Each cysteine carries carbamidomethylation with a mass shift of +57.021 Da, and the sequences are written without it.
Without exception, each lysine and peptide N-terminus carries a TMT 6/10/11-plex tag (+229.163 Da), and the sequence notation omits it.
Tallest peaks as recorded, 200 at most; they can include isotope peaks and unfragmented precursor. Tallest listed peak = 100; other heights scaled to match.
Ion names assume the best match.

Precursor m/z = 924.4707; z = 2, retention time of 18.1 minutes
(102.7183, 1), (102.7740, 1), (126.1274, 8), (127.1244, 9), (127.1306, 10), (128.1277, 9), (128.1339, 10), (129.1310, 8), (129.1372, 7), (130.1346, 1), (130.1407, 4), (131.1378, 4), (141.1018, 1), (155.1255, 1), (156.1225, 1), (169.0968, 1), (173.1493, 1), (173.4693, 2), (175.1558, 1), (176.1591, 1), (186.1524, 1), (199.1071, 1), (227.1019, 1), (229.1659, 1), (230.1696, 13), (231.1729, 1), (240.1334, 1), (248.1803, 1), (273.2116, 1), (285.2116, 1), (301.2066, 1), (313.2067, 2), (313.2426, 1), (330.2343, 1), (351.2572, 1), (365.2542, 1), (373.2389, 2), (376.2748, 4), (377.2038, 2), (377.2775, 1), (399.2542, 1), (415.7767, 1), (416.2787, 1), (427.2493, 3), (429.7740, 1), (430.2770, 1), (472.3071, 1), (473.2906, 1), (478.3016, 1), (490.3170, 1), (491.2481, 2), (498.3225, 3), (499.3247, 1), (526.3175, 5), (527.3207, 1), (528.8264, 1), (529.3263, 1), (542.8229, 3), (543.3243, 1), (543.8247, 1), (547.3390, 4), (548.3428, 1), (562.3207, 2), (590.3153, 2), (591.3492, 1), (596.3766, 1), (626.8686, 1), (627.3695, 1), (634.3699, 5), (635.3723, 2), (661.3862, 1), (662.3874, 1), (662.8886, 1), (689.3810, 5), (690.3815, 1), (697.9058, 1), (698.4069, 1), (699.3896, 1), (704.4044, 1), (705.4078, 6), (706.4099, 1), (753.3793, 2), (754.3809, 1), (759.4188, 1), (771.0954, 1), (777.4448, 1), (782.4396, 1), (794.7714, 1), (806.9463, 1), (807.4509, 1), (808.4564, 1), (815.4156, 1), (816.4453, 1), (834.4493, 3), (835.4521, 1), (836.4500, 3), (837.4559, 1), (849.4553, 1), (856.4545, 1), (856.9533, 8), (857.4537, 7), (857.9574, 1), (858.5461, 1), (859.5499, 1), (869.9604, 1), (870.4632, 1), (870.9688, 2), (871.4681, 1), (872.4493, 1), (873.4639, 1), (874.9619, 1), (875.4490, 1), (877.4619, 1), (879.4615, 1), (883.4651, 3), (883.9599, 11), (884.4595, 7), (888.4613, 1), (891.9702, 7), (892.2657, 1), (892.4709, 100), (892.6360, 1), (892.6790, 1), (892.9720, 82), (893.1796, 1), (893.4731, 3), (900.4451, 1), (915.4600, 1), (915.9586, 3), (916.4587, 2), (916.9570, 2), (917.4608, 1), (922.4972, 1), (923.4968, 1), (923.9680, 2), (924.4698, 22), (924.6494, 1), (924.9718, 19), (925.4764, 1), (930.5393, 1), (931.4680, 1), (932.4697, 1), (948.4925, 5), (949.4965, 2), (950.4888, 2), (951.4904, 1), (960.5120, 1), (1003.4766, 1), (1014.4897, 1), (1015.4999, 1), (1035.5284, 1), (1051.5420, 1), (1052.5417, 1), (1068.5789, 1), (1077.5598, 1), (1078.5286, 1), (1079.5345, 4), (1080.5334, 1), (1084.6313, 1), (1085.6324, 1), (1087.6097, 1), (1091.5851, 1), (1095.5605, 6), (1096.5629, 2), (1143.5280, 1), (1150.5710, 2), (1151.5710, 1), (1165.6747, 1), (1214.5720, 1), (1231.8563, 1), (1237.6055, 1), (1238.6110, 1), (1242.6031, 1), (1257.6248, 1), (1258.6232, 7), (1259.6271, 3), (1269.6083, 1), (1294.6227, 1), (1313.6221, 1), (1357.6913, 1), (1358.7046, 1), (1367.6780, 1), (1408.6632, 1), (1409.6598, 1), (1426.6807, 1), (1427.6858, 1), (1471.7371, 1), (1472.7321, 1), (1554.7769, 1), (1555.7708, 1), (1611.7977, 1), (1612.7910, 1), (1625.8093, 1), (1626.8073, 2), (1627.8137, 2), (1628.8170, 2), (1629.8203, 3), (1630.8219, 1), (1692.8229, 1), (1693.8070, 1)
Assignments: 126.1274 tag reporter, 127.1244 tag reporter, 127.1306 tag reporter, 128.1277 tag reporter, 128.1339 tag reporter, 129.1310 tag reporter, 129.1372 tag reporter, 130.1346 tag reporter, 130.1407 tag reporter, 131.1378 tag reporter, 230.1696 cleaved tag, 231.1729 cleaved tag M+1, 376.2748 y1, 377.2038 b1, 377.2775 y1 M+1, 427.2493 b2-CH4SO, 472.3071 y2-H2O, 473.2906 y2-NH3, 490.3170 y2, 491.2481 b2, 526.3175 b3-CH4SO, 527.3207 b3-CH4SO M+1, 529.3263 y3-H2O, 547.3390 y3, 548.3428 y3 M+1, 562.3207 a3, 590.3153 b3, 634.3699 y4, 635.3723 y4 M+1, 689.3810 b4-CH4SO, 690.3815 b4-CH4SO M+1, 705.4078 y5, 706.4099 y5 M+1, 753.3793 b4, 754.3809 b4 M+1, 816.4453 y6-H2O, 834.4493 y6, 835.4521 y6 M+1, 836.4500 b5-CH4SO, 837.4559 b5-CH4SO M+1, 872.4493 a5, 892.4709 parent-CH4SO++, 892.9720 parent-CH4SO++ M+1, 893.4731 parent-CH4SO++ M+2, 900.4451 b5, 915.4600 parent-H2O++, 915.9586 parent-NH3++, 916.4587 parent-NH3++ M+1, 916.9570 parent-NH3++ M+2, 917.4608 parent-NH3++ M+3, 924.4698 parent++, 924.9718 parent++ M+1, 925.4764 parent++ M+2, 931.4680 y7-NH3, 932.4697 y7-NH3 M+1, 948.4925 y7, 949.4965 y7 M+1, 950.4888 b6-CH4SO, 951.4904 b6-CH4SO M+1, 1014.4897 b6, 1015.4999 b6 M+1, 1077.5598 y8-H2O, 1078.5286 y8-NH3, 1079.5345 b7-CH4SO, 1080.5334 b7-CH4SO M+1, 1095.5605 y8, 1096.5629 y8 M+1, 1143.5280 b7, 1150.5710 b8-CH4SO, 1151.5710 b8-CH4SO M+1, 1214.5720 b8, 1237.6055 b9-CH4SO, 1238.6110 b9-CH4SO M+1, 1258.6232 y9, 1259.6271 y9 M+1, 1294.6227 b10-CH4SO, 1357.6913 y10, 1358.7046 y10 M+1, 1408.6632 b11-CH4SO, 1409.6598 b11-CH4SO M+1, 1471.7371 y11, 1472.7321 y11 M+1
Matches:
* M(+15.99)NVYFNEASGNK [confident, 99%]
Mods: oxidation on M1 | Chemical formula: C75[13C]8H128N18[15N]2O25S | Calculated mass: 1846.9289 Da | Precursor mass error: -1.1 ppm | Matched intensity: 77% | Cleavages seen: 11 of 11 | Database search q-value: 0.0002 | Protein match: Tubulin beta chain (CTHT_0041050, G0SA54) | Position in protein: 47-58 | Taxon: Chaetomium thermophilum | Neutral mass: 1846.927 Da

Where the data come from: This one is from Thermochaetoides thermophila. The sample: strain: CGMCC 3.17990; material: mycelium; medium: CCM medium; time: 3 days growth; temperature: 30, 50 and 55 °C mixed in one TMT set; fraction: 3. The protein sample was treated with trypsin for digestion. Spectra were recorded on Q Exactive Plus using HCD fragmentation.